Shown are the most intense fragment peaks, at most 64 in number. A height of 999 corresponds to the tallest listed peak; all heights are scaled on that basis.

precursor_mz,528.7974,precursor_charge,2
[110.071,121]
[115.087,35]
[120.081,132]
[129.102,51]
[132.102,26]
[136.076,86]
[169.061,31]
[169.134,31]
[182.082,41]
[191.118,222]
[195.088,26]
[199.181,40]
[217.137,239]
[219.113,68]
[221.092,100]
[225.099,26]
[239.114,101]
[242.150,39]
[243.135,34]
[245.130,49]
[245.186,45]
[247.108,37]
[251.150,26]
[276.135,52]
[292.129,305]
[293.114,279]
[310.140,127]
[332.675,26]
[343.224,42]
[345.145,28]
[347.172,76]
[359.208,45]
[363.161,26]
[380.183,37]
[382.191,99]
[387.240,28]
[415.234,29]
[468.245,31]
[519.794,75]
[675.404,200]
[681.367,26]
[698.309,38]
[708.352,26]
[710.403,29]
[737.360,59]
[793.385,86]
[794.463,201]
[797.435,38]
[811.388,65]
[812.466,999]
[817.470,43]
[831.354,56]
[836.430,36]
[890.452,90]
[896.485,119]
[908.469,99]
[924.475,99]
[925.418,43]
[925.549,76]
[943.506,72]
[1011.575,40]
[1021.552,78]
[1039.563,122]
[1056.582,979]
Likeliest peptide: MLHSKLSQL
Estimated probability: 0.99
Competing matches: none
Modifications: none | Molecular formula: C46H81N13O13S | Mass error: +0.5 ppm | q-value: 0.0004 | Source protein: Cytoskeleton-associated protein 5 (CKAP5, Q14008) | Protein positions: 1977-1985 | Protein's organism: Homo sapiens | Measured neutral mass: 1055.580 Da
Annotation: imm(H) at 110.071; y1 at 132.102; a2 at 217.137; y2-H2O at 242.150; y2-NH3 at 243.135; b2 at 245.130; b3 at 382.191; p-H2O++ at 519.794; y6 at 675.404; b6 at 710.403; b7 at 797.435; y7 at 812.466; b8-NH3 at 908.469; y8 at 925.549; p at 1056.582

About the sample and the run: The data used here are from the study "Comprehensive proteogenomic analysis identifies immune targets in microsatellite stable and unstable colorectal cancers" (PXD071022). This one is from Homo sapiens. The analysis was done without digesting the sample with a protease. Measurements were performed with Orbitrap Ascend as the instrument.